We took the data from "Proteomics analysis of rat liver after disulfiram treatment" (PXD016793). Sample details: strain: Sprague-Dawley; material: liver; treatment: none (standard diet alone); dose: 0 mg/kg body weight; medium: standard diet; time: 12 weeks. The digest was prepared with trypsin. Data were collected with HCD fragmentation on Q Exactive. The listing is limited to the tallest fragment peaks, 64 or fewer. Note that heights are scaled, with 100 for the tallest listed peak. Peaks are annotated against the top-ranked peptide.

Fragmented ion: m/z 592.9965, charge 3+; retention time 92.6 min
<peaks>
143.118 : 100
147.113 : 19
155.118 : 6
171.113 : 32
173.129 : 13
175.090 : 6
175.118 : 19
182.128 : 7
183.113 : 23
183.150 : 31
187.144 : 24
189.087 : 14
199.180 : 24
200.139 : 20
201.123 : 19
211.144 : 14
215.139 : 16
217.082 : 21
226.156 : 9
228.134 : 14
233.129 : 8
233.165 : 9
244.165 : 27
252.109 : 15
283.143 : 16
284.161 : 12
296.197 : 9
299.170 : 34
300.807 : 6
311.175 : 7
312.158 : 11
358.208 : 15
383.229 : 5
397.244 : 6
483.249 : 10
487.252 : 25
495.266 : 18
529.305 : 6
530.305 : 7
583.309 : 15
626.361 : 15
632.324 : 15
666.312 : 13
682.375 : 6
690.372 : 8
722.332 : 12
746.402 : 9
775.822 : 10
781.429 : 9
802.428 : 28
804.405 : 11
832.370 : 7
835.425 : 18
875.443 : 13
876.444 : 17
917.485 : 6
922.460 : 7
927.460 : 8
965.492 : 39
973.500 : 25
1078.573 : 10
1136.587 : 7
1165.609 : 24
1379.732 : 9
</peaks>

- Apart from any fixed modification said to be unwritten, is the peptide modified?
  No.

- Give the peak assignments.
  a_2 143.118
y_1 147.113
b_2 171.113
internal-VT-CO 173.129
internal-VT-H2O 183.113
internal-TL-CO 187.144
internal-QV-CO 200.139
internal-VT 201.123
internal-TL 215.139
y_2-H2O 226.156
internal-QV 228.134
y_2 244.165
internal-HN 252.109
b_3 299.170
y_3 358.208
y_8^2+ 483.249
y_4 495.266
y_10^2+ 583.309
y_5 632.324
b_7-NH3 682.375
y_12^2+ 690.372
y_7 802.428
y_8 965.492
y_9 1078.573
y_10 1165.609
y_12 1379.732

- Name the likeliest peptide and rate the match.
  GIQVTLSIYGLHHNPK
Assignment confidence: secure, 99%
Runners-up: nothing close

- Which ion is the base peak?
  The peak at m/z 143.118 is a_2: the first 2 residues (GI), charge 1+, minus CO.